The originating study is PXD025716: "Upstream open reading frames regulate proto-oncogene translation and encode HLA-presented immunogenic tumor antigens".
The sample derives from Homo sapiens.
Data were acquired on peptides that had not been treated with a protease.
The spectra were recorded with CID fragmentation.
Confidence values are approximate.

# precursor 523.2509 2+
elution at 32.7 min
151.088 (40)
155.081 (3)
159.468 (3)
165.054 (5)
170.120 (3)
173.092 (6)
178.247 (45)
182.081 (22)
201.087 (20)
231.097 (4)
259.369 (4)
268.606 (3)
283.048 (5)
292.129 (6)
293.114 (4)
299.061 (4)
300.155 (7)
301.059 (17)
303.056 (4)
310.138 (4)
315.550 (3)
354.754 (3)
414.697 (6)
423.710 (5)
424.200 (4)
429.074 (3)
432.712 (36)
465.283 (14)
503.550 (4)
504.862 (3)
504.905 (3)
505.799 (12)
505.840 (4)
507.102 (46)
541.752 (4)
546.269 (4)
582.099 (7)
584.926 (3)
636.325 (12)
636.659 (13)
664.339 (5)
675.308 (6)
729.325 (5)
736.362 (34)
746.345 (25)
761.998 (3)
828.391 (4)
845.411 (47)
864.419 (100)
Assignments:
864.42 → b8
845.41 → y7
432.71 → b8++
736.36 → b7
746.35 → y6
182.08 → y1
201.09 → b2
300.16 → b3
173.09 → a2
414.70 → y7-NH3++
675.31 → y5
292.13 → y2-H2O
423.71 → b8-H2O++
729.33 → y6-NH3
293.11 → y2-NH3
828.39 → y7-NH3
546.27 → y4
424.20 → b8-NH3++
310.14 → y2
Possible sequences: {"AEVAEHVQY": 0.99}
Modified residues: none
Elemental formula: C46H68N12O16
Calculated mass: 1044.4876 Da
Matched intensity: 55%
Backbone bonds with an ion: 6 of 8
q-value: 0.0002
Measured neutral mass: 1044.487 Da
Order taken from the database: A1-E2, H6-V7